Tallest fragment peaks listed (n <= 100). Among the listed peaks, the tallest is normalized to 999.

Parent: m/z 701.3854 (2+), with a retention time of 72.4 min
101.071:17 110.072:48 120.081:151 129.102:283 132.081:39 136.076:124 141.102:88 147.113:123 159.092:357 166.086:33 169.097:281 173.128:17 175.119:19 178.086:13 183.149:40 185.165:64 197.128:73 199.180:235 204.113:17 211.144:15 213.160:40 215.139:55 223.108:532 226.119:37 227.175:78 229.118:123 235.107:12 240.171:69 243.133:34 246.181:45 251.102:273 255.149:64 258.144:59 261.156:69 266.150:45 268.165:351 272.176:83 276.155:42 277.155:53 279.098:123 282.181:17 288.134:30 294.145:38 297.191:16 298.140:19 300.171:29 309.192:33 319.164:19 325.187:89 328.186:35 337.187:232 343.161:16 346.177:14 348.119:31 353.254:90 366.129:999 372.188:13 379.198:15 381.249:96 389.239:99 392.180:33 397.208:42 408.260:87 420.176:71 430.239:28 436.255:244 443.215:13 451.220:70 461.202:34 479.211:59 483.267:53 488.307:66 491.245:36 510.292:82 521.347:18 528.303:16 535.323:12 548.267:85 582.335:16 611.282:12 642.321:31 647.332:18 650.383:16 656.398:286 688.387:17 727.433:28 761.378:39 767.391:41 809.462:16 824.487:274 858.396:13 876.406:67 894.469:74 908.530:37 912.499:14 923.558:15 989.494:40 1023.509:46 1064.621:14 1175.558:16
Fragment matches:
366.129	b3
223.108	a2
268.165	int. VPA
656.398	y6
129.102	y1-H2O
824.487	y8
251.102	b2
436.255	int. PAPAV
337.187	int. PAPA
136.076	Y immonium
147.113	y1
389.239	y3
381.249	int. LVPA
510.292	int. PAVIE
451.220	a4
488.307	y4
479.211	b4
258.144	y2-H2O
266.150	int. PAP
276.155	y2
328.186	int. DLV
461.202	b4-H2O
392.180	int. YDL
348.119	b3-H2O
727.433	y7
923.558	y9
First choice: SYDLVPAPAVIEK
Certainty: 0.99
Elemental formula: C65H104N14O20; From protein: Cytochrome c oxidase subunit 6, mitochondrial (COX6, P00427); Termini: one end was not made by the enzyme

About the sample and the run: The analysed material came from Saccharomyces cerevisiae. Sample conditions: medium: YPD. Protein digestion was performed with trypsin. Measurements were performed with Q Exactive HF as the instrument.